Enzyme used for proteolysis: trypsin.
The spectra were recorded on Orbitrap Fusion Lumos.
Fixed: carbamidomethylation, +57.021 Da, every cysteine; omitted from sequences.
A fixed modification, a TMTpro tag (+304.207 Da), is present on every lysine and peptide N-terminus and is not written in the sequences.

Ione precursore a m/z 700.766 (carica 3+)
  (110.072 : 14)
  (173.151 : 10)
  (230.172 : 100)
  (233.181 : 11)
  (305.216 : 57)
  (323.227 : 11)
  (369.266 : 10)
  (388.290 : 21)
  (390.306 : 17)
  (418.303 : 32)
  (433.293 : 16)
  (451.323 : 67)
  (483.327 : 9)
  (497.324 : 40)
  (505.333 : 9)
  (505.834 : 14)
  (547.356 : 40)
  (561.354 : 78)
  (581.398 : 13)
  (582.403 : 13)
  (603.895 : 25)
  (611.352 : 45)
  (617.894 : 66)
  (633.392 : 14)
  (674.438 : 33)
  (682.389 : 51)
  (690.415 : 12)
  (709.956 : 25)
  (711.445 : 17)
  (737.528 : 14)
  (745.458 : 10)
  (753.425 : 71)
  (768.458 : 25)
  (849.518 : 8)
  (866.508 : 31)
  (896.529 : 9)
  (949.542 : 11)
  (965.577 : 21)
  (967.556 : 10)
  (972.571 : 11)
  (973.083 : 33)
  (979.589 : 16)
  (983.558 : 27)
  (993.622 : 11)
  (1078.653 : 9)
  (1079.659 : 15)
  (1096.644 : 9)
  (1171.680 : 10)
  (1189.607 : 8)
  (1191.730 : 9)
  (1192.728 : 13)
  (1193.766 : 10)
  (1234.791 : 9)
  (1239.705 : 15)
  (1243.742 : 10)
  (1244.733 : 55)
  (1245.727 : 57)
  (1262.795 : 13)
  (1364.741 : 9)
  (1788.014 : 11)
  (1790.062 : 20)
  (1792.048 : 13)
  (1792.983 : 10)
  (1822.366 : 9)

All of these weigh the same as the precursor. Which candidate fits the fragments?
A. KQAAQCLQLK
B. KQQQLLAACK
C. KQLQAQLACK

Candidate B. Matched b and y ions per candidate: 6 for A, 17 for B and 8 for C.

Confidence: very high
Annotated peaks:
- y1, 451.323
- y2, 611.352
- y3, 682.389
- y4, 753.425
- y5, 866.508
- y6, 979.589
- b1, 737.528
- b1 2+, 369.266
- b2 2+, 433.293
- b3, 993.622
- b3 2+, 497.324
- b4 2+, 561.354
- b5, 1234.791
- b5 2+, 617.894
- b6 2+, 674.438
- b7 2+, 709.956
- b8 2+, 745.458
- intact tag, 305.216